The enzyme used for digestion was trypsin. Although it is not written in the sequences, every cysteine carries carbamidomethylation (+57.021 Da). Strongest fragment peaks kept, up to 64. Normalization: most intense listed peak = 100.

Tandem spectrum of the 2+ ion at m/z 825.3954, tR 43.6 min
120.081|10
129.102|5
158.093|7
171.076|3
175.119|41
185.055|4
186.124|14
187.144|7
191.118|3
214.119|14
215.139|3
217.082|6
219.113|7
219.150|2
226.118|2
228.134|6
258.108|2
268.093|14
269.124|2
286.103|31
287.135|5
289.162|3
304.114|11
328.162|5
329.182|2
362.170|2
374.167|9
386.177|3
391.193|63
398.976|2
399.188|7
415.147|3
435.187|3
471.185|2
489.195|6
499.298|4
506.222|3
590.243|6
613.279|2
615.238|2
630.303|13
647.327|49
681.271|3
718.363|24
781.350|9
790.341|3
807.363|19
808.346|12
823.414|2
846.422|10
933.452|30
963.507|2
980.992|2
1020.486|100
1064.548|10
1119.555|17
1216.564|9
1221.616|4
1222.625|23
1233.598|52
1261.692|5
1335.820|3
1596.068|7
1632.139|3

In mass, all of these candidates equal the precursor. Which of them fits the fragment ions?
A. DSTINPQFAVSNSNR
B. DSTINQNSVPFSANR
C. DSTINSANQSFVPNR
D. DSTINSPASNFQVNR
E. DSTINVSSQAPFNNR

Chosen: E (DSTINVSSQAPFNNR).

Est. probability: 99%
Peak labels:
F immonium	120.08
y1-NH3	158.09
y1	175.12
b2-H2O	185.06
internal NV-CO	186.12
internal TI-CO	187.14
internal NV	214.12
internal TI	215.14
internal IN	228.13
internal SQA-H2O	269.12
b3-H2O	286.10
internal SQA	287.14
y2	289.16
b3	304.11
internal TIN	329.18
internal SSQA	374.17
y3-NH3	386.18
b4-H2O	399.19
b6-NH3	613.28
y5	647.33
y6	718.36
y7	846.42
y8	933.45
y9	1020.49
y10	1119.56
y11-NH3	1216.56
y11	1233.60